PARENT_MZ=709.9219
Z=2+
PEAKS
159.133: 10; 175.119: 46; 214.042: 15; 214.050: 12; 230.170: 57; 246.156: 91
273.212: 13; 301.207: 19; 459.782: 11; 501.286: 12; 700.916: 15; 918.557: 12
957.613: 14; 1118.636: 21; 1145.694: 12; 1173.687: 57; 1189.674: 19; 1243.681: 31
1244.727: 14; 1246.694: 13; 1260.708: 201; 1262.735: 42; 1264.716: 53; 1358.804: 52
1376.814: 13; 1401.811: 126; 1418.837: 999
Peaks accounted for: 1418.837 p | 246.156 y(2) | 230.170 whole tag | 1173.687 b(7) | 175.119 y(1) | 1118.636 y(8) | 301.207 b(1) | 700.916 p-H2O++ | 957.613 b(5) | 1244.727 b(8) | 273.212 a(1) | 1145.694 a(7) | 918.557 y(6) | 501.286 b(3) | 459.782 y(6)++
Likeliest peptide: [TMT6plex]-AAEK[TMT6plex]VSEAR (0.99)
Modifications: a TMT 6/10/11-plex tag on the N-terminus and a TMT 6/10/11-plex tag on K4
Formula: C55[13C]8H109N15[15N]2O19
Theoretical neutral mass: 1417.8295 Da
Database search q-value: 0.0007
Protein match: V-type proton ATPase subunit G 1 (ATP6V1G1, O75348)
Neutral mass: 1417.829 Da
Residues whose order the peaks leave open: A2-E3, K4-V5, S6-E7

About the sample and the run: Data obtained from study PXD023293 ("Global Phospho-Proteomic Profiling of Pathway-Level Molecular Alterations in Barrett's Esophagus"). The specimen is from Homo sapiens. Sample details: material: esophageal biopsy; multiplexed: Barrett's esophagus, paired adjacent normal and non-Barrett's control biopsies. Digestion was done with trypsin. Spectrometer: Q Exactive HF-X. The peak lists were processed by MaxQuant, which moves fragments of known charge to their 1+ m/z.